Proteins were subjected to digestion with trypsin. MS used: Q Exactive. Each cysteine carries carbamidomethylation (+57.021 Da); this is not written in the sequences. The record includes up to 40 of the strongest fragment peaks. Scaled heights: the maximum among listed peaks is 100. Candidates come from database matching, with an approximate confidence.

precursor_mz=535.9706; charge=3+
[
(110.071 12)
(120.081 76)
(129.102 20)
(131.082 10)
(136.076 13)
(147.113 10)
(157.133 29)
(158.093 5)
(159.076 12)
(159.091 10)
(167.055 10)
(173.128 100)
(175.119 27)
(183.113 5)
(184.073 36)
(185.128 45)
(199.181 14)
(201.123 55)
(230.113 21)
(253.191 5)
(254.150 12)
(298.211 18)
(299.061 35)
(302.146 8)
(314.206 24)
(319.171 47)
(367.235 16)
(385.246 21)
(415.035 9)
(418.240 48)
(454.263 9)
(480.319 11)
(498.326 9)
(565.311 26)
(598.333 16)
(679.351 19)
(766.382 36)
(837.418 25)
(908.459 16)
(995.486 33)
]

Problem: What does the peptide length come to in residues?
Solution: 16 residues.

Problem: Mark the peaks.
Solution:
175.119,y1
319.171,y3
418.240,y4
565.311,y5
679.351,y6
766.382,y7
837.418,y8
908.459,y9
995.486,y10
201.123,b2
314.206,b3
385.246,b4
498.326,b5
158.093,y1-NH3
302.146,y3-NH3
183.113,b2-H2O
367.235,b4-H2O
480.319,b5-H2O
173.128,a2
131.082,internal-SA-CO
157.133,internal-IA-CO
159.076,internal-SA
185.128,internal-IA
230.113,internal-SAA
298.211,internal-LIA
120.081,imm. F

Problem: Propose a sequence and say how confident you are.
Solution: SLIALLSAASNFVGSR (firm, 99%)

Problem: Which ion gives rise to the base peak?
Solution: The peak at m/z 173.128 is assigned to a2, which represents the first 2 residues (SL), charge 1+, minus CO.

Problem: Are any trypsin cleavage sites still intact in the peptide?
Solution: No.

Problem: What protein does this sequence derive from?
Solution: 2-isopropylmalate synthase (leu-4, Q7SFM2), residues 567 to 582.